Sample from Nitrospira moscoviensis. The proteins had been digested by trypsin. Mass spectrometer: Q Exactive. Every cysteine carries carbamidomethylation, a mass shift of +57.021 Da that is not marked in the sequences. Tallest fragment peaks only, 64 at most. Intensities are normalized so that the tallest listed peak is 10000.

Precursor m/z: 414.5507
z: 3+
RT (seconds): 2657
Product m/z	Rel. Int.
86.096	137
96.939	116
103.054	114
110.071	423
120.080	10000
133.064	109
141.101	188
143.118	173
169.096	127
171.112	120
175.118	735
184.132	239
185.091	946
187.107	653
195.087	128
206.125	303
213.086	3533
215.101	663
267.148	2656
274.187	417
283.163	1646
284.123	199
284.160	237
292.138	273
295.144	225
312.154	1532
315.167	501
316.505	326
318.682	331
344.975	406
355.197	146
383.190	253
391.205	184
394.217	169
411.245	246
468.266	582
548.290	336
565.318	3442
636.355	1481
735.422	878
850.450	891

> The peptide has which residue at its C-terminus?
That is arginine (R).

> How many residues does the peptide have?
11 residues.

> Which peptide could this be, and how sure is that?
FFPDVAPGHVR
Reliability: 99%
Other candidates: n/a

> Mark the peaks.
110.071 = Imm-H; 120.080 = Imm-F; 141.101 = int(AP-CO); 143.118 = int(VA-CO); 169.096 = int(AP); 171.112 = int(VA); 175.118 = y1; 185.091 = int(PD-CO); 187.107 = int(DV-CO); 195.087 = int(GH); 206.125 = y3++; 213.086 = int(PD); 215.101 = int(DV); 267.148 = a2; 274.187 = y2; 283.163 = y5++; 292.138 = int(PGH); 295.144 = b2; 312.154 = int(PDV); 316.505 = y9+++; 318.682 = y6++; 383.190 = int(PDVA); 391.205 = int(PGHV); 394.217 = y3-NH3; 411.245 = y3; 468.266 = y4; 548.290 = y5-NH3; 565.318 = y5; 636.355 = y6; 735.422 = y7; 850.450 = y8